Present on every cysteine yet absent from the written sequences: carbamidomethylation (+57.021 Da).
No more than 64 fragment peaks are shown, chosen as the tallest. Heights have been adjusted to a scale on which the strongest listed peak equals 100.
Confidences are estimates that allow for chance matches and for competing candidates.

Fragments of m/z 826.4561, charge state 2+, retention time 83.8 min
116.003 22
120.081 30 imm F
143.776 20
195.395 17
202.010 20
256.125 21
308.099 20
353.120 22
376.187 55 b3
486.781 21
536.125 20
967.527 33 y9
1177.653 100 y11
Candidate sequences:
* IFDVPLGILATSSYR [60%]

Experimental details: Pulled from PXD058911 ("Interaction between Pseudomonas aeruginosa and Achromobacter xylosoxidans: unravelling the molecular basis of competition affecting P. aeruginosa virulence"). Organisms in this study: Pseudomonas aeruginosa and Achromobacter xylosoxidans. The digesting enzyme was trypsin. Spectrometer: Q Exactive HF.